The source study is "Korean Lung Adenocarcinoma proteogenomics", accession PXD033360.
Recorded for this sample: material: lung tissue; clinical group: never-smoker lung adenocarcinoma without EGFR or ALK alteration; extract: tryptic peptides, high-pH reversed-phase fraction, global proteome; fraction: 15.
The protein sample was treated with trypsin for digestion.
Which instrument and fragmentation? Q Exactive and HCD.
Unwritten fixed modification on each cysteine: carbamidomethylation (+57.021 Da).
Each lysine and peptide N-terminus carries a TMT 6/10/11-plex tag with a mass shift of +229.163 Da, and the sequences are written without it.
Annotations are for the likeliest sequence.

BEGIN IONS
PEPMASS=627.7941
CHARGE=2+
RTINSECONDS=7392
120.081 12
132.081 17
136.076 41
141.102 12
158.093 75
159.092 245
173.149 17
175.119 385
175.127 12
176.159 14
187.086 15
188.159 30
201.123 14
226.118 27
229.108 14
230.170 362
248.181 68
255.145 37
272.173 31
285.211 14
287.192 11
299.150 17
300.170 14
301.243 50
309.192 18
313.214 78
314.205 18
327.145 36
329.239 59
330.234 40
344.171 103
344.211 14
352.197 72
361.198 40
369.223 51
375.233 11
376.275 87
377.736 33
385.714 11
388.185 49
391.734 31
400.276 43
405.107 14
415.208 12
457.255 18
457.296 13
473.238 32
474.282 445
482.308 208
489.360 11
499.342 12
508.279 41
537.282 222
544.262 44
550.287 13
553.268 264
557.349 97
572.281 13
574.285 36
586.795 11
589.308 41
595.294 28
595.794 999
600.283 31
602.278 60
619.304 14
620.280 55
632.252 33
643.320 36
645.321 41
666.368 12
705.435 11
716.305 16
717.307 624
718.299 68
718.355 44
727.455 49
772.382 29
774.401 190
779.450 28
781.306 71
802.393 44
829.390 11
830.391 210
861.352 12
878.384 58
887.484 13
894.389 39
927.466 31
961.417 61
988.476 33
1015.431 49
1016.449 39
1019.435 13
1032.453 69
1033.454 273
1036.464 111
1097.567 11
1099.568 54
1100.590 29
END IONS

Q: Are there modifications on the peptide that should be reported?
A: Yes, specifically oxidation on M1.

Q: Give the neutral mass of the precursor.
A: Result 1253.574 Da; calc: (m/z − 1.00728) × 2.

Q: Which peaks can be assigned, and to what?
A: 595.794 [prec-CH4SO++] | 717.307 [b(4)-CH4SO] | 474.282 [y(3)] | 175.119 [y(1)] | 230.170 [intact tag] | 159.092 [W immonium] | 830.391 [b(5)-CH4SO] | 344.171 [y(2)-NH3] | 158.093 [y(1)-NH3] | 781.306 [b(4)] | 602.278 [b(3)-CH4SO] | 878.384 [y(6)] | 718.355 [y(5)] | 589.308 [y(4)] | 361.198 [y(2)] | 894.389 [b(5)] | 473.238 [b(2)-CH4SO] | 457.255 [y(3)-NH3] | 405.107 [int(CED)] | 572.281 [y(4)-NH3] | 861.352 [y(6)-NH3]

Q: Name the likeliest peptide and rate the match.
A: M(+15.99)CEDLWR, probability 0.99

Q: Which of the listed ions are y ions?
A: y1, y2, y3, y4, y5 and y6.

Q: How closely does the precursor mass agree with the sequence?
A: The error is +0.1 ppm relative to the theoretical m/z of 627.7941.

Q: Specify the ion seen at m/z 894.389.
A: m/z: 894.389 | Ion: b(5) | Description: the first 5 residues (MCEDL), charge 1+

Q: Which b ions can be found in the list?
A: b4 and b5.